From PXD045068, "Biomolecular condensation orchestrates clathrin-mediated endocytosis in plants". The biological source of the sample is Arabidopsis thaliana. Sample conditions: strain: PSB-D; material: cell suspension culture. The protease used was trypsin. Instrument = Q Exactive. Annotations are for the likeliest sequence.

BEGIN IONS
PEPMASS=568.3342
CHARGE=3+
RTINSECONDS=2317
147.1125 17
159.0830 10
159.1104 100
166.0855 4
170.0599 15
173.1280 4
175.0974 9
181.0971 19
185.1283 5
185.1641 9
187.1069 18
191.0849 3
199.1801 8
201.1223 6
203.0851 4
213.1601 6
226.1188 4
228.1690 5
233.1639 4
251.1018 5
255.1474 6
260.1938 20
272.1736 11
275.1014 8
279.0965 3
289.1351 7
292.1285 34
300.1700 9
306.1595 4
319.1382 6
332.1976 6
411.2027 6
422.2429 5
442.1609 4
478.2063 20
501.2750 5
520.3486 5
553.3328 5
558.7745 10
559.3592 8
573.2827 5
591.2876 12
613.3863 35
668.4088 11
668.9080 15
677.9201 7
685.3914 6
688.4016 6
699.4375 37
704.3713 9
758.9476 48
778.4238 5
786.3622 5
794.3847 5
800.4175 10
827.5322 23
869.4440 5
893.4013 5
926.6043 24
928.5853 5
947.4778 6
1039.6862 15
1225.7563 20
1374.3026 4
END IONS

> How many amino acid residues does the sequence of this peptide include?
Length: 14 residues.

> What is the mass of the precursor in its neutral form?
With 1.00728 as the proton mass, (m/z − 1.00728) × 3 = 1701.981 Da.

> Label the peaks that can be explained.
  159.1104 a2
  758.9476 y12++
  699.4375 y6
  613.3863 y10++
  292.1285 internal YQ
  926.6043 y8
  827.5322 y7
  260.1938 y2
  1225.7563 y10
  478.2063 internal YQW
  187.1069 b2
  147.1125 y1
  668.9080 y11-NH3++
  1039.6862 y9
  591.2876 internal YQWI
  668.4088 y11-H2O++
  272.1736 internal WI-CO
  300.1700 internal WI
  185.1641 internal IV-CO
  213.1601 internal IV
  553.3328 internal PQTII
  228.1690 internal VK
  520.3486 y9++
  226.1188 internal PQ

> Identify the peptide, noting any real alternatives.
{"SVYQWIVKPQTIIK": "99%"}

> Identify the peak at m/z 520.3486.
m/z 520.3486 is labelled y9++, which refers to the last 9 residues (IVKPQTIIK), charge 2+.

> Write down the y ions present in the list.
y1, y2, y6, y7, y8, y9, y10 and y12.